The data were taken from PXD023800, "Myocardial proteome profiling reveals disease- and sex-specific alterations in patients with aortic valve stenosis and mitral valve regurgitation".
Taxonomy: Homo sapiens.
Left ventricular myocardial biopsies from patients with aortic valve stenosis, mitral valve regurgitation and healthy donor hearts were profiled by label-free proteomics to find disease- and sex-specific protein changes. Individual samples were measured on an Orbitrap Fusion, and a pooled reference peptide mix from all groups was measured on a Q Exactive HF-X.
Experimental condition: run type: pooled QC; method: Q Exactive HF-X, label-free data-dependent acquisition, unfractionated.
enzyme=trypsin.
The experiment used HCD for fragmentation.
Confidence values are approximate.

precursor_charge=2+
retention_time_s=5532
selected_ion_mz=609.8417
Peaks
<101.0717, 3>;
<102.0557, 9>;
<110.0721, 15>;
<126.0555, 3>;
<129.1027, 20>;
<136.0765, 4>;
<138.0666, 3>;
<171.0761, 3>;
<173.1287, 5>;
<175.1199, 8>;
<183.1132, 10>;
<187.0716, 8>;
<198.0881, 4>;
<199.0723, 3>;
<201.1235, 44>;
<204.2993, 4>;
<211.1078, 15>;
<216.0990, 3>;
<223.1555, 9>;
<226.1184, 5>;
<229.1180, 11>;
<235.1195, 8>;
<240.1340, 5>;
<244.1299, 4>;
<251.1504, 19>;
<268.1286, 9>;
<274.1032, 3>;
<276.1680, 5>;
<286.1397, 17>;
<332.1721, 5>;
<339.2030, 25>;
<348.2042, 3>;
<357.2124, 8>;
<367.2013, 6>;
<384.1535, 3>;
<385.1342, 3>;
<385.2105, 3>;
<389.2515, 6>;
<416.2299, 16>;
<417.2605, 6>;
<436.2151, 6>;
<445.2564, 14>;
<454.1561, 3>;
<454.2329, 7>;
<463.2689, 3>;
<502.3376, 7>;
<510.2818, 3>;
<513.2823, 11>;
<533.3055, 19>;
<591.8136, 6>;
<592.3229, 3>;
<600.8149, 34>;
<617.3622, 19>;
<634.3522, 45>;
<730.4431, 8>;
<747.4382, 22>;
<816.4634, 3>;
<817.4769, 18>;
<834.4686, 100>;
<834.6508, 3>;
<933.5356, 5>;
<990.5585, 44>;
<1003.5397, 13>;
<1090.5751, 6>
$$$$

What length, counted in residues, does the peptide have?
12 residues in total.

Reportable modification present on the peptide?
No, there is none to report.

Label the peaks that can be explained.
175.1199 y1 +R, 533.3055 y5, 634.3522 y6 +T, 747.4382 y7 +I, 834.4686 y8 +S, 933.5356 y9 +V, 990.5585 y10 +G, 229.1180 b2 +EV, 286.1397 b3 +G, 385.2105 b4 +V, 816.4634 y8-H2O, 211.1078 b2-H2O, 268.1286 b3-H2O, 367.2013 b4-H2O, 454.2329 b5-H2O, 102.0557 a1, 201.1235 a2, 357.2124 a4, 226.1184 int(GVS-H2O), 244.1299 int(GVS)

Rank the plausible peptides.
EVGVSITGTTVR [firm]